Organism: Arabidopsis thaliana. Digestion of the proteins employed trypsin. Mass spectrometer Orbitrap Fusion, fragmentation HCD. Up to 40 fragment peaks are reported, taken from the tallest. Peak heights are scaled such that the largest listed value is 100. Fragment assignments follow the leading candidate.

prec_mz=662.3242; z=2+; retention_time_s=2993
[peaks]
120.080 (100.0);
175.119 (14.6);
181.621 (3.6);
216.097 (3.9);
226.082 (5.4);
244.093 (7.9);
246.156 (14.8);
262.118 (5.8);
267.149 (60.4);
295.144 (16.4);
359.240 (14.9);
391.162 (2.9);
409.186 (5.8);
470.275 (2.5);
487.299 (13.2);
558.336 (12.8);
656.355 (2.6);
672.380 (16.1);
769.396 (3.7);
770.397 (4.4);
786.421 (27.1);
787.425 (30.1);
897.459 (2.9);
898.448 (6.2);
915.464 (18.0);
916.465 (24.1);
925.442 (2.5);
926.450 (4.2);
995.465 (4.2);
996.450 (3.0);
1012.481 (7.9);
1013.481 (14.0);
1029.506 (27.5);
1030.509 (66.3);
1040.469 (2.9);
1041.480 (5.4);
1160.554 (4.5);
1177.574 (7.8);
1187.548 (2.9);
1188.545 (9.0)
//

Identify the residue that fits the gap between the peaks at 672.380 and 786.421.
The gap comes to 114.041. The residue that fits is asparagine (N), residue mass 114.043.

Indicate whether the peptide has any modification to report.
Modifications to report: none.

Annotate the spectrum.
175.119 -> y(1) +R, 246.156 -> y(2) +A, 359.240 -> y(3) +L, 487.299 -> y(4) +Q, 558.336 -> y(5) +A, 672.380 -> y(6) +N, 786.421 -> y(7) +N, 915.464 -> y(8) +E, 1029.506 -> y(9) +N, 295.144 -> b(2) +FF, 409.186 -> b(3) +N, 470.275 -> y(4)-NH3, 769.396 -> y(7)-NH3, 897.459 -> y(8)-H2O, 1012.481 -> y(9)-NH3, 267.149 -> a(2), 216.097 -> int. NE-CO, 226.082 -> int. NE-H2O, 244.093 -> int. NE, 262.118 -> int. FN, 391.162 -> int. FNE, 120.080 -> immonium F

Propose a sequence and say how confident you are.
FFNENNAQLAR
ID confidence: 99%